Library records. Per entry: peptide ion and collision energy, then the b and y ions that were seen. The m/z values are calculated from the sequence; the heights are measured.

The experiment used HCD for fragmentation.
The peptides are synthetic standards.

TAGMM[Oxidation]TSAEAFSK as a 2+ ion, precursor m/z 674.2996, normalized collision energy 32
147.113 18 y1
173.092 58 b2
230.114 98 b3
234.145 56 y2
361.154 11 b4
381.213 38 y3
420.709 1 y8^2+
452.250 43 y4
494.226 13 y9^2+
508.189 7 b5
559.746 10 y10^2+
581.293 24 y5
588.257 5 y11^2+
609.237 1 b6
623.776 6 y12^2+
652.330 32 y6
739.362 73 y7
767.306 1 b8
840.410 100 y8
967.386 1 b10
987.445 38 y9
1118.486 7 y10
1175.507 34 y11
1246.544 2 y12

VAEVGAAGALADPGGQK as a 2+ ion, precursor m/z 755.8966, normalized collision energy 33
147.113 3 y1
171.113 25 b2
300.155 34 b3
332.193 2 y3
389.214 3 y4
399.224 3 b4
456.245 1 b5
486.267 100 y5
527.282 5 b6
598.320 2 b7
601.294 11 y6
655.341 2 b8
672.331 11 y7
726.378 3 b9
785.415 13 y8
856.452 7 y9
913.474 28 y10
984.511 18 y11
1055.548 6 y12
1112.569 23 y13
1211.638 5 y14

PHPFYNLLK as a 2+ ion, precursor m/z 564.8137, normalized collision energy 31
147.113 11 y1
235.119 88 b2
244.166 1 y4^2+
260.197 4 y2
447.758 4 y7^2+
487.324 3 y4
516.287 11 y8^2+
650.387 5 y5
756.346 3 b6
797.456 3 y6
869.430 5 b7
894.508 100 y7

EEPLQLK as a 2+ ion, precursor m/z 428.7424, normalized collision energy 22
147.113 3 y1
259.092 11 b2
260.197 10 y2
299.700 100 y5^2+
388.255 9 y3
501.340 6 y4
598.392 66 y5
727.435 1 y6

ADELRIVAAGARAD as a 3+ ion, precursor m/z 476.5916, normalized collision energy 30
134.045 8 y1
187.071 25 b2
205.082 3 y2
245.124 2 y5^2+
280.643 9 y6^2+
293.153 12 b5^2+
316.114 5 b3
316.162 2 y7^2+
349.695 7 b6^2+
361.183 4 y3
399.229 7 b7^2+
432.220 12 y4
434.748 3 b8^2+
489.242 100 y5
500.288 12 y10^2+
556.830 46 y11^2+
560.279 75 y6
585.299 35 b5
612.346 9 b12^2+
621.352 93 y12^2+
631.316 96 y7
678.865 67 y13^2+
698.383 49 b6
730.384 8 y8
797.452 23 b7
843.468 3 y9
868.489 23 b8
939.526 2 b9

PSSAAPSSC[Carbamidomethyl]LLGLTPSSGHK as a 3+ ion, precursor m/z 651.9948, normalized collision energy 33
147.113 12 y1
185.092 12 b2
272.124 8 b3
284.172 10 y2
306.659 15 y6^2+
341.193 5 y3
343.161 13 b4
357.182 9 y7^2+
414.198 39 b5
428.225 13 y4
498.777 4 y10^2+
511.251 6 b6
515.257 9 y5
598.283 8 b7
612.310 95 y6
685.315 6 b8
713.358 46 y7
722.367 3 y14^2+
770.893 15 y15^2+
806.412 4 y16^2+
826.442 19 y8
845.346 32 b9
883.463 100 y9
885.446 7 y18^2+
958.430 27 b10
996.547 33 y10
1071.514 4 b11
1109.631 7 y11
1128.535 10 b12

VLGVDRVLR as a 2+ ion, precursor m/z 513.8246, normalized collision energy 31
175.119 96 y1
213.160 32 b2
270.181 15 b3
272.190 100 y4^2+
288.203 15 y2
329.703 2 y5^2+
387.271 11 y3
407.748 19 y7^2+
464.290 25 y8^2+
484.277 6 b5
543.373 15 y4
640.378 9 b6
658.399 5 y5
739.446 10 b7
814.489 14 y7
852.530 48 b8
927.573 2 y8

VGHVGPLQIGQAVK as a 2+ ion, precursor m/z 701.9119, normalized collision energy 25
147.113 7 y1
246.181 5 y2
294.156 73 b3
317.218 5 y3
393.224 49 b4
394.724 1 b8^2+
445.277 2 y4
450.246 22 b5
479.777 1 b10^2+
502.298 11 y5
543.806 4 b11^2+
555.338 2 y11^2+
579.325 10 b12^2+
615.382 9 y6
623.867 61 y12^2+
628.859 4 b13^2+
652.378 18 y13^2+
660.383 3 b7
743.441 4 y7
788.441 6 b8
856.525 1 y8
901.525 7 b9
953.578 30 y9
958.547 2 b10
1010.599 100 y10
1086.605 4 b11
1109.668 32 y11
1157.643 7 b12
1256.711 6 b13

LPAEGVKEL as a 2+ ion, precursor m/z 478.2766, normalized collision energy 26
132.102 3 y1
211.144 8 b2
261.145 2 y2
282.181 3 b3
348.208 1 b7^2+
373.208 1 y7^2+
389.239 4 y3
411.224 3 b4
412.729 9 b8^2+
421.735 100 y8^2+
468.245 1 b5
488.308 1 y4
545.329 7 y5
567.314 4 b6
674.372 8 y6
695.409 3 b7
745.409 20 y7
824.451 3 b8
842.462 15 y8

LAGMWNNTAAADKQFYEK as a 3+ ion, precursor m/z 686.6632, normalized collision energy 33
147.113 24 y1
185.128 77 b2
242.150 100 b3
276.155 18 y2
439.219 28 y3
550.275 6 y9^2+
585.793 4 y10^2+
586.287 33 y4
636.317 15 y11^2+
693.338 24 y12^2+
714.346 23 y5
750.360 47 y13^2+
842.441 27 y6
843.400 69 y14^2+
908.920 5 y15^2+
937.431 43 y16^2+
957.468 30 y7
972.949 34 y17^2+
1028.505 47 y8
1099.542 54 y9
1101.515 4 b11
1170.579 48 y10
1271.627 27 y11
1385.670 22 y12
1499.713 11 y13

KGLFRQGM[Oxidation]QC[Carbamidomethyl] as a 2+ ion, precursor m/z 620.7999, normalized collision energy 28
179.048 77 y1
186.124 15 b2
299.208 19 b3
307.107 30 y2
446.276 12 b4
454.142 7 y3
467.750 17 b8^2+
511.164 7 y4
528.242 5 y8^2+
531.779 100 b9^2+
556.752 9 y9^2+
602.377 26 b5
639.223 9 y5
730.436 14 b6
787.457 11 b7
795.324 20 y6
934.493 23 b8
942.392 29 y7
1055.476 17 y8
1062.551 12 b9
1112.498 73 y9